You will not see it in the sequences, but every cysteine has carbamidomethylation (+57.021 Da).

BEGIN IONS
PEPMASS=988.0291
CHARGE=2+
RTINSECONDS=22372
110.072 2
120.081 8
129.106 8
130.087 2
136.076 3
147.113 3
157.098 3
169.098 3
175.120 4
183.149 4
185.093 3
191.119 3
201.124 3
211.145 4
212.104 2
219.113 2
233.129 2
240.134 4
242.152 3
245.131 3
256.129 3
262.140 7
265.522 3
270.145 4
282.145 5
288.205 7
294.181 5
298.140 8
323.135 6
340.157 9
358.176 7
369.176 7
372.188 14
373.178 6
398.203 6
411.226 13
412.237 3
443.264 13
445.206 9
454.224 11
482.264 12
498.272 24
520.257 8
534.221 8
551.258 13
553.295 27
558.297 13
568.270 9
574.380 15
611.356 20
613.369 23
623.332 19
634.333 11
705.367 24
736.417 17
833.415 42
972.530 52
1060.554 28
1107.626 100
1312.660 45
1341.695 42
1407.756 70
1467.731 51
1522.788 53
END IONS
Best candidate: NPQLDPLHLLEAMLQDK (90%)
Molecular formula: C87H143N23O27S
Theoretical neutral mass: 1974.0244 Da
Error: +9.7 ppm
Matched intensity: 32%
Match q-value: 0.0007
Precursor neutral mass: 1974.044 Da
Order not fixed by the main ion series: N1-P2, P6-H8, L9-E11, M13-Q15
Peak assignments: 1407.756: y(12), 1522.788: y(13), 1341.695: b(12), 1060.554: y(9), 705.367: y(6), 372.188: y(3)-H2O, 634.333: y(5), 454.224: int. PQLD, 568.270: b(5), 340.157: b(3), 262.140: y(2), 323.135: b(3)-NH3, 373.178: y(3)-NH3, 147.113: y(1), 212.104: b(2), 110.072: immonium H, 130.087: y(1)-NH3

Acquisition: The study's record names Homo sapiens and Toxoplasma gondii RH. Recorded for this sample: strain: RH AP2XII-1 mAID / AP2XI-2 mAID; material: infected human foreskin fibroblast cells; genotype: AP2XII-1 and AP2XI-2 conditional double knockdown (auxin-inducible degron); treatment: indole-3-acetic acid (AP2 depletion); time: 48 h; medium: DMEM with 10% fetal bovine serum. Digest: trypsin. Data acquired on Q Exactive HF.